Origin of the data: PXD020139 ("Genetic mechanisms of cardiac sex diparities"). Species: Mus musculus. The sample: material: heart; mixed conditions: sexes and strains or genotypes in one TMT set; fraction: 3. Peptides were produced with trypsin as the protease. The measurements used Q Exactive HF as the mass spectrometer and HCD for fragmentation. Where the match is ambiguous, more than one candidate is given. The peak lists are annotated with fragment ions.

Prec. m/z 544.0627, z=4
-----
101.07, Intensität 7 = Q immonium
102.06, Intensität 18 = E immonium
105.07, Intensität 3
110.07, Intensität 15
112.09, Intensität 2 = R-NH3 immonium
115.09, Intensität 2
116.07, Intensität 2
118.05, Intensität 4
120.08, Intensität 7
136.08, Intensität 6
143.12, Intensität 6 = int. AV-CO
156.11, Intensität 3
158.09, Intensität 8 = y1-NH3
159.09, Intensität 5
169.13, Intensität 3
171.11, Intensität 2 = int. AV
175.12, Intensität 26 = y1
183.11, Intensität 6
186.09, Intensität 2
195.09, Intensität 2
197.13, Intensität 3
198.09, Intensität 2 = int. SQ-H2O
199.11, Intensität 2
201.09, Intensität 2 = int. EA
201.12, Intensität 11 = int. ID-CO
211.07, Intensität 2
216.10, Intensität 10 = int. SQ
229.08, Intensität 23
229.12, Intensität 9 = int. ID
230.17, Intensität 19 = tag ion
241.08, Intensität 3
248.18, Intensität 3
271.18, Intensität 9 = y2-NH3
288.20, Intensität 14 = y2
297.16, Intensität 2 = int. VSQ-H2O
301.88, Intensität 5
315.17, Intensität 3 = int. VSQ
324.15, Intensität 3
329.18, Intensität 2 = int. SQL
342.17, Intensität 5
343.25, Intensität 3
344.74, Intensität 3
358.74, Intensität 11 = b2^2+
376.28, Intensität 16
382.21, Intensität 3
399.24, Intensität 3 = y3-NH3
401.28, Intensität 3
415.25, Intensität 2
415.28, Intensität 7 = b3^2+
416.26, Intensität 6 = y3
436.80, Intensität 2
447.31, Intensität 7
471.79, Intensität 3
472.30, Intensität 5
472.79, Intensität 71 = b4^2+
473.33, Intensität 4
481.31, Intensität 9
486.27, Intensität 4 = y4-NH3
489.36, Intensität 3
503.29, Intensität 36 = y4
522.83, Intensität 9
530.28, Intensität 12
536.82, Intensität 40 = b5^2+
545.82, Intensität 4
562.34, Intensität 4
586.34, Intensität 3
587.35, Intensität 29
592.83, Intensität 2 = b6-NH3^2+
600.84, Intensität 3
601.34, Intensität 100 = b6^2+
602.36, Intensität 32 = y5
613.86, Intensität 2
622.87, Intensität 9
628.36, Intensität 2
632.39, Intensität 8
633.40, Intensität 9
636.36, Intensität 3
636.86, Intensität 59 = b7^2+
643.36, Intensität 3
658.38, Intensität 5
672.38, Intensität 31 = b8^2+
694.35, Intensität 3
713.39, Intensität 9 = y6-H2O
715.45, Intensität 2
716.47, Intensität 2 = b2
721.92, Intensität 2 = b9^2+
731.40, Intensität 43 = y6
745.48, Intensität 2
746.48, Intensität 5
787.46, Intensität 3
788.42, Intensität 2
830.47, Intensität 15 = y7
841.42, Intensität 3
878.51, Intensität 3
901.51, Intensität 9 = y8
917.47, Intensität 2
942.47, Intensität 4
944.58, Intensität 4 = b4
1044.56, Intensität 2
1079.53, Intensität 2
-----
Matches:
1. (tmt)-K(tmt)EIDQEAAVEVSQLR [very strong]
Elemental formula: C88[13C]8H163N23[15N]2O31 | Explained intensity: 67% | Cleavages seen: 13 of 14 | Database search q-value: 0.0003 | Measured neutral mass: 2172.222 Da